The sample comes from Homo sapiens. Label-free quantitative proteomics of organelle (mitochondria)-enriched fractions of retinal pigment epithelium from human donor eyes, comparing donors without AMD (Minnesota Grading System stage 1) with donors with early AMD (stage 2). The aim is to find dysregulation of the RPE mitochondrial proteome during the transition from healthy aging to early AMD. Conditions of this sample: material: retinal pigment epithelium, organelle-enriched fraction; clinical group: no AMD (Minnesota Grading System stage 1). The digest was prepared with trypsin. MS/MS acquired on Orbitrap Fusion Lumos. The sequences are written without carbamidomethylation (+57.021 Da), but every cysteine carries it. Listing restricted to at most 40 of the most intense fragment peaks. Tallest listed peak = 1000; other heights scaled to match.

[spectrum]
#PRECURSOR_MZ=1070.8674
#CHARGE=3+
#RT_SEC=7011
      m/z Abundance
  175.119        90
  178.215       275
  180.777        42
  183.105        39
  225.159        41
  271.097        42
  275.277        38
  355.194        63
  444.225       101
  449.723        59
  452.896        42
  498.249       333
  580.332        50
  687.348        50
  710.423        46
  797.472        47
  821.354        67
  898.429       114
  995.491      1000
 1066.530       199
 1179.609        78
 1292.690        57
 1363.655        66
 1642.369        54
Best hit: GVLSQAMVMCASSPEKIEILAPPNGSVPGDR [high]
Monoisotopic mass: 3209.5883 Da
Precursor mass error: -2.5 ppm
Explained intensity: 72%
Bonds covered: 9 of 30
Observed mass: 3209.580 Da
Stretches of unproven order: G1-Q5, A6-M7, V8-E18, P23-V27, P28-D30
Matched peaks: 175.12 y1+; 444.23 y4+; 449.72 y9++; 498.25 y10++; 687.35 b7+; 898.43 y9+; 995.49 y10+; 1066.53 y11+; 1179.61 y12+; 1292.69 y13+; 1363.66 y26++